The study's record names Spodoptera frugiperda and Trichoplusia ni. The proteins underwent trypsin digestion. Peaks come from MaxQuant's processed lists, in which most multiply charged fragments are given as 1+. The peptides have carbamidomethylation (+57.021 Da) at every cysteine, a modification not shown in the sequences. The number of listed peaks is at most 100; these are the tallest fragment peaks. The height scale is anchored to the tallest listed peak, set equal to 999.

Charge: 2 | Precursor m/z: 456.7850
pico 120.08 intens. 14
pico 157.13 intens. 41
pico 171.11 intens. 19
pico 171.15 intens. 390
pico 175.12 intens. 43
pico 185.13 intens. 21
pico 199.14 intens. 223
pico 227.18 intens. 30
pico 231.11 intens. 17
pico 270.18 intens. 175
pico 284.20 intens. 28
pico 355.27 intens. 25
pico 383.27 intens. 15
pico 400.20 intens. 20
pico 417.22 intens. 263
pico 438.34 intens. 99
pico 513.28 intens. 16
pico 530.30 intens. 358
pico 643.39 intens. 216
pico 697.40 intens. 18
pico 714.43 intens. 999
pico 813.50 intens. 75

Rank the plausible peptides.
- VVALLGNAR (0.99)

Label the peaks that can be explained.
714.43 y7+, 171.15 a2+, 530.30 y5+, 417.22 y4+, 199.14 b2+, 643.39 y6+, 270.18 b3+, 813.50 y8+, 175.12 y1+, 157.13 int(AL-CO), 227.18 int(LL), 284.20 int(VAL), 355.27 a4+, 185.13 int(AL), 400.20 y4-NH3+, 171.11 int(VA), 697.40 y7-NH3+, 513.28 y5-NH3+, 383.27 b4+

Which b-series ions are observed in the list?
b2, b3 and b4.

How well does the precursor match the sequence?
The m/z should be 456.7849 in theory, so the error is +0.2 ppm.